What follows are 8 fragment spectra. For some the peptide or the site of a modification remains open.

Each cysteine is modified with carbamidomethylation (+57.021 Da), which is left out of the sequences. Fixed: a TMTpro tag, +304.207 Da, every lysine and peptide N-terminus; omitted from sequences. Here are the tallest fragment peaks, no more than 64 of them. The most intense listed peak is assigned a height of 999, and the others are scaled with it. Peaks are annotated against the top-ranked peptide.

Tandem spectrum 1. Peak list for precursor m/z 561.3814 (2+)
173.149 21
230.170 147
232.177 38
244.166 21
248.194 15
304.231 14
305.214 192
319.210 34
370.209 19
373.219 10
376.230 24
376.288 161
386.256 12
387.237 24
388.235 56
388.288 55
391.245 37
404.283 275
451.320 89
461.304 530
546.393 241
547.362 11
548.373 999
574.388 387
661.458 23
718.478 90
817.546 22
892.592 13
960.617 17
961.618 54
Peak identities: nothing assigned
Sequences that fit: unidentified

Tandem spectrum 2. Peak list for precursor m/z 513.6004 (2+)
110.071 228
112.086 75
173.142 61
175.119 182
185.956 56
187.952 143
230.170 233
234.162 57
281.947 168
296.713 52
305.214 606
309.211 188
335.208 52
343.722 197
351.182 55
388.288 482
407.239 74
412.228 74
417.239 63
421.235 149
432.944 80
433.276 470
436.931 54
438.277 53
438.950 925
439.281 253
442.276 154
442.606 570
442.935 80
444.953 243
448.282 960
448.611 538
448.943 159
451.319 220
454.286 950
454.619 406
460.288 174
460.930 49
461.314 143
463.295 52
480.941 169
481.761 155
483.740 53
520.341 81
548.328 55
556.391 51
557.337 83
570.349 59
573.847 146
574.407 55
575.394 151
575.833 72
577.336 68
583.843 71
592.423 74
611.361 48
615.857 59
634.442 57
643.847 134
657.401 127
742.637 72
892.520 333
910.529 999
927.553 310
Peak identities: nothing assigned
Sequences that fit: unidentified

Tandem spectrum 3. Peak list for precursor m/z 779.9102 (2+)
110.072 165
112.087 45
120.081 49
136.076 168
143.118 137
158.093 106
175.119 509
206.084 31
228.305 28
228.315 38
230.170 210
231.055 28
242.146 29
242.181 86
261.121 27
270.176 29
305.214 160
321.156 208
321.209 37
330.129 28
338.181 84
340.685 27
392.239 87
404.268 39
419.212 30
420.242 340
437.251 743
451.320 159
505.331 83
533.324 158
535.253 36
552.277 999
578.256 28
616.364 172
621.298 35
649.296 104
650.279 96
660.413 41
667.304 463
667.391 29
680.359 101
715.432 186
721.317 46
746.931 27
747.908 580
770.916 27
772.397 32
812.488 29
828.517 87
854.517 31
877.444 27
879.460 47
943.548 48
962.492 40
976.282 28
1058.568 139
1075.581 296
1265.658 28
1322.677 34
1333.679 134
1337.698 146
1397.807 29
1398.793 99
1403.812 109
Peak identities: nothing assigned
Sequences that fit: not identified

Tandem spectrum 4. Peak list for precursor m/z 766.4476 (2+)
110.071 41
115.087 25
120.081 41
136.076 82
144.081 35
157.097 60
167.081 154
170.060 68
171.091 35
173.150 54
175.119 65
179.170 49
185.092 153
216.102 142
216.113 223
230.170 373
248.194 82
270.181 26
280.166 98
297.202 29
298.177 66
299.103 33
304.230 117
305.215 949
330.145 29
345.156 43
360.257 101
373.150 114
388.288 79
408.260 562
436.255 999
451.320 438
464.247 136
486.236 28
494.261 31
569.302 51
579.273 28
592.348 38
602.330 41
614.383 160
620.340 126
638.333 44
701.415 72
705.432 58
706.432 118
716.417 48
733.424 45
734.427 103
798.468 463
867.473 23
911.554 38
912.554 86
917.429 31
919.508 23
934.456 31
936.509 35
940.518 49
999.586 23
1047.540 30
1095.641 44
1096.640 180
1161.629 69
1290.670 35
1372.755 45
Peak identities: nothing assigned
Sequences that fit: no peptide assigned

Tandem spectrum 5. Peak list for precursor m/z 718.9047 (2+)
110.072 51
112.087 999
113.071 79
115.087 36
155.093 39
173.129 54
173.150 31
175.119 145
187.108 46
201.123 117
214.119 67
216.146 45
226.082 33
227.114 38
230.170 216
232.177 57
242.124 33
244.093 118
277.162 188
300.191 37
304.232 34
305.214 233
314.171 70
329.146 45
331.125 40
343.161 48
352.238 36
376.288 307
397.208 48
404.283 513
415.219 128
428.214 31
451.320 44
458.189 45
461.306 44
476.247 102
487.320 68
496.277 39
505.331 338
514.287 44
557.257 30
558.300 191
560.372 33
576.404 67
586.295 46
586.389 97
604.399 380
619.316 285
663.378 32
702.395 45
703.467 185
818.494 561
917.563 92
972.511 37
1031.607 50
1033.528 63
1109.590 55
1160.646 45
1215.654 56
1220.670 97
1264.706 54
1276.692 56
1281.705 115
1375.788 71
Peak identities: nothing assigned
Sequences that fit: unassigned

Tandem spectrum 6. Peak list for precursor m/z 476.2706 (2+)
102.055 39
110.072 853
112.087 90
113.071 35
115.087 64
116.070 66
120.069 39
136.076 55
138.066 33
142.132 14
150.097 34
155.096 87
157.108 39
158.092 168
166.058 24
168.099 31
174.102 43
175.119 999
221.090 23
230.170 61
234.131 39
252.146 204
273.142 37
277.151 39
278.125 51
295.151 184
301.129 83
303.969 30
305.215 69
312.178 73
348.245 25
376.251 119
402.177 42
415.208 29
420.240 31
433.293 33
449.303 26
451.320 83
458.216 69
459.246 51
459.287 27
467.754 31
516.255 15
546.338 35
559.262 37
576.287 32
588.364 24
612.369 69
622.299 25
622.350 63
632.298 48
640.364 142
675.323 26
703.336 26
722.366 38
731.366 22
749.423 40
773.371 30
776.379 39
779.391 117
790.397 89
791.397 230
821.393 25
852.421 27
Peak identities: nothing assigned
Sequences that fit: unassigned

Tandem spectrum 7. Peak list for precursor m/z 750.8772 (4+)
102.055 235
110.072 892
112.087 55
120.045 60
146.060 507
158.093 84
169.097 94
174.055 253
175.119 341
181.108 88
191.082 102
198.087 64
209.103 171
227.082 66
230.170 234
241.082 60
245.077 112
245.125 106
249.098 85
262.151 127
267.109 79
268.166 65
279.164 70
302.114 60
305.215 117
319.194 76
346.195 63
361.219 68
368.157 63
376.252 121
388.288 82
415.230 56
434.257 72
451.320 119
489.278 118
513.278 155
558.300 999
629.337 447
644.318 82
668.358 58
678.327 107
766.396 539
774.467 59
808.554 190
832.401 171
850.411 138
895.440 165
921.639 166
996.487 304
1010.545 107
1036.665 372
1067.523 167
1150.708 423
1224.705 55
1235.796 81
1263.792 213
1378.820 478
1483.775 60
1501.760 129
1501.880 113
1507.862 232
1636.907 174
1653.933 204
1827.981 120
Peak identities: nothing assigned
Sequences that fit: unassigned

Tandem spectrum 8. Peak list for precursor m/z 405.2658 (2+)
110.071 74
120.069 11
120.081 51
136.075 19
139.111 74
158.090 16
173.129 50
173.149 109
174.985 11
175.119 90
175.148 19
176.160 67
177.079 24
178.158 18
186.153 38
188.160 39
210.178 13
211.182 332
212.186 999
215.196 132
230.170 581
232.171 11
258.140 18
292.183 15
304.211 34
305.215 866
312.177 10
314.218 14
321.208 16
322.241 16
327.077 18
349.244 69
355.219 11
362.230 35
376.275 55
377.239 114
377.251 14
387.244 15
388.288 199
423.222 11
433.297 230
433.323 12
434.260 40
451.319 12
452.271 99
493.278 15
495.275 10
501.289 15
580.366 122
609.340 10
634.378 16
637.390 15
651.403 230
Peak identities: nothing assigned
Sequences that fit: none found

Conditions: Organism of origin: Homo sapiens. The study profiled the effects of 46 drugs and 8 tool compounds with different levels of liver-injury concern on the secretome of HepaRG hepatocyte-like cells, using TMT-based proteomics. Intracellular thermal proteome profiling was used to link dysregulated mechanisms to extracellular markers. Secretome or cell samples prepared by SP3 with trypsin/LysC digestion, TMT or TMTpro labelling, and high-pH reversed-phase fractionation. Nano-LC C18 (50 cm) separation, data-dependent HCD on Q Exactive or Orbitrap Fusion Lumos. Proteolytic enzyme: trypsin.